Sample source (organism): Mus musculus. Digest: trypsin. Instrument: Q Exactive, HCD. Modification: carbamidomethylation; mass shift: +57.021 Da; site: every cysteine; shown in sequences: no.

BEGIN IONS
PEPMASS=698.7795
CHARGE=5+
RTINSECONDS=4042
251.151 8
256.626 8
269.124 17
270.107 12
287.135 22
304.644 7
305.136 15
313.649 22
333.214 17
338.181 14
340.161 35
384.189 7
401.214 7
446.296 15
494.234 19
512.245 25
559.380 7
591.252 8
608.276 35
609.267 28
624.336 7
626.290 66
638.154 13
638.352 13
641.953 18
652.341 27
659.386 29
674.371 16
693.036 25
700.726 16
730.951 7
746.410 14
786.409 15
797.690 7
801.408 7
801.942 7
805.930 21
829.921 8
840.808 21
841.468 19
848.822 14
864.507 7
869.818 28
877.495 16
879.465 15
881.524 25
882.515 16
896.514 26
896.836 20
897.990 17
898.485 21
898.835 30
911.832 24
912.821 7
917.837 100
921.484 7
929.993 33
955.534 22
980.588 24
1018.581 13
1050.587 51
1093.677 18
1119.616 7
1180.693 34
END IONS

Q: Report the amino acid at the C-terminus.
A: Residue: lysine (K).

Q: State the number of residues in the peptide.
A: Peptide length = 33 residues.

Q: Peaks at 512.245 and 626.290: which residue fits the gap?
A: The gap equals 114.045 and corresponds to asparagine (N), which has a residue mass of 114.043.

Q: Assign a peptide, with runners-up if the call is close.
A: QASPQNLGSSGLLHPQM(+15.99)SPLLHSLVGQHILSVK
Chance of being right: 99%

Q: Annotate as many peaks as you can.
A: {"y3": 333.214, "y4": 446.296, "y5": 559.380, "y8": 881.524, "y9": 980.588, "y10": 1093.677, "y11": 1180.693, "y12 2+": 659.386, "y16 2+": 864.507, "y19 2+": 1050.587, "y19 3+": 700.726, "y20 3+": 746.410, "y23 3+": 840.808, "y24 3+": 869.818, "y25 3+": 898.835, "y26 3+": 917.837, "y27 3+": 955.534, "b3": 287.135, "b4": 384.189, "b5": 512.245, "b6": 626.290, "y19-CH4SO 2+": 1018.581, "b3-H2O": 269.124, "b3-NH3": 270.107, "b5-H2O": 494.234, "b6-H2O": 608.276, "b6-NH3": 609.267, "int. LH": 251.151, "int. LHS": 338.181, "int. PQN": 340.161}

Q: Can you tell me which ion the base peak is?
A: It is y26 3+ at m/z 917.837: the last 26 residues (GSSGLLHPQMSPLLHSLVGQHILSVK), charge 3+.

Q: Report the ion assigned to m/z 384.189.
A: The signal at m/z 384.189 corresponds to b4, namely the first 4 residues (QASP), charge 1+.